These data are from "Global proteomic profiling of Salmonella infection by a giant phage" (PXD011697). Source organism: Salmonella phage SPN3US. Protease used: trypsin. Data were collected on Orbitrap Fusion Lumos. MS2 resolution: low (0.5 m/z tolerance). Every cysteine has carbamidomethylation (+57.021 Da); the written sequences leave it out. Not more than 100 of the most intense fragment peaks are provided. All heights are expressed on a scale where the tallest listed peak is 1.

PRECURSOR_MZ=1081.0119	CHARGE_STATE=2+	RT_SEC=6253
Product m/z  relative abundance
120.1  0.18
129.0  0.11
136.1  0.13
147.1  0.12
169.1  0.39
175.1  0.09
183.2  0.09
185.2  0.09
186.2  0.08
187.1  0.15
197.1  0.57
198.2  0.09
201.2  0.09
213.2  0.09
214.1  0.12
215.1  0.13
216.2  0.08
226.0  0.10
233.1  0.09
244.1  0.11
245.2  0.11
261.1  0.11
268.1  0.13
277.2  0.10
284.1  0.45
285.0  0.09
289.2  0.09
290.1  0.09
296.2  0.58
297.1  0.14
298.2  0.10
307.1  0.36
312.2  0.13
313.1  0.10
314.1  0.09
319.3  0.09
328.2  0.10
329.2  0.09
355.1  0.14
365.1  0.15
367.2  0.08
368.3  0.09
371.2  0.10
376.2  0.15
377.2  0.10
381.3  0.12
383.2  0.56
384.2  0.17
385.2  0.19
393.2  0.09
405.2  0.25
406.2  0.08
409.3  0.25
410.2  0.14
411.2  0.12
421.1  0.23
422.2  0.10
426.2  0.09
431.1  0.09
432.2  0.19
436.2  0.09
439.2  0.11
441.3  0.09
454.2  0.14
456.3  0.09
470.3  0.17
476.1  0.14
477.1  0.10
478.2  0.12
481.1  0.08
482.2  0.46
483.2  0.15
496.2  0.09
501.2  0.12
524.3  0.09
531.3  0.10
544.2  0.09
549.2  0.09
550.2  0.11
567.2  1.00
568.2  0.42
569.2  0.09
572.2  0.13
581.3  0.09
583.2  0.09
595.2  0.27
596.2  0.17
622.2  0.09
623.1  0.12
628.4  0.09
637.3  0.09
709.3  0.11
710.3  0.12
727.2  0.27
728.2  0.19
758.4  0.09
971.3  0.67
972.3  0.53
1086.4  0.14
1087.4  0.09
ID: DAPVVLYVFADPFCPYCK
ID confidence: 99%
Modifications: only the fixed ones | Monoisotopic mass: 2160.0060 Da | Neutral mass: 2160.009 Da | Order not fixed by the main ion series: D1-A2, V8-A10, P12-F13
Marked peaks:
- 147.1: y1 +K
- 307.1: y2 +C
- 470.3: y3 +Y
- 567.2: y4 +P
- 727.2: y5 +C
- 971.3: y7 +PF
- 1086.4: y8 +D
- 187.1: b2 +DA
- 284.1: b3 +P
- 383.2: b4 +V
- 482.2: b5 +V
- 595.2: b6 +L
- 758.4: b7 +Y
- 129.0: y1-H2O
- 549.2: y4-H2O
- 169.1: b2-H2O
- 365.1: b4-H2O
- 454.2: a5
- 120.1: Imm-F
- 136.1: Imm-Y
- 384.2: b4 13C
- 483.2: b5 13C
- 568.2: y4 13C
- 972.3: y7 13C
- 1087.4: y8 13C